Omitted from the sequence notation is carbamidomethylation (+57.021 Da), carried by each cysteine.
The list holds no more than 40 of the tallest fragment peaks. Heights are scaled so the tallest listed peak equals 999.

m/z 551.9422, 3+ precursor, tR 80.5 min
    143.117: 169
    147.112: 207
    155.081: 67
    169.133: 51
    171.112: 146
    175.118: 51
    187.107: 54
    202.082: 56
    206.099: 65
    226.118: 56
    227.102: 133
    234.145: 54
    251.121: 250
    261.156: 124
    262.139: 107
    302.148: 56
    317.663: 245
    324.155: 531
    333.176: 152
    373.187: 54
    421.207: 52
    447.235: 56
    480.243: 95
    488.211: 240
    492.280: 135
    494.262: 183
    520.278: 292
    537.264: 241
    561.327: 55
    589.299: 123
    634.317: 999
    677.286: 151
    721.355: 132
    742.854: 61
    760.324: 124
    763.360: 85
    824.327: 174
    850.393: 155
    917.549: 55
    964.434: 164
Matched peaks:
y6: 634.317
int. PPE: 324.155
int. PPEPV: 520.278
y6^2: 317.663
y5: 537.264
int. PGFAD: 488.211
y1: 147.112
b5: 494.262
a2: 143.117
y9: 964.434
y3: 333.176
b2: 171.112
int. PE: 227.102
y2: 262.139
y4: 480.243
y7: 763.360
int. PG: 155.081
int. SN: 202.082
int. PGF: 302.148
int. PGFA: 373.187
int. VS: 187.107
int. PPEP: 421.207
Putative peptide: VAPPEPVSNEPGFADK
Confidence: very high, 99%
Calculated mass: 1652.8046 Da
Precursor mass error: +0.1 ppm
Bond coverage: 10 of 15
Source protein: TIGR03545 family protein (Bd2946, Q6MJ40)
Species: Bdellovibrio bacteriovorus
Order not fixed by the main ion series: V1-A2, P3-E5, P6-V7, S8-N9

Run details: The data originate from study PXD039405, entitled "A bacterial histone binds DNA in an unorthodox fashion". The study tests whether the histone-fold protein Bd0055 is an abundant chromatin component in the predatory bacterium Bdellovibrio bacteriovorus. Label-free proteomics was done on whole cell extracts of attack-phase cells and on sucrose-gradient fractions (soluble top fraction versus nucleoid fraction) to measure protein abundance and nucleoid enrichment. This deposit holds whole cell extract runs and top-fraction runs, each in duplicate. Sample conditions: organism: Bdellovibrio bacteriovorus; material: cells; extract: whole cell extract; method: Q Exactive, HCD, 120 min gradient. The peptides result from digestion with trypsin. The method of fragmentation was HCD.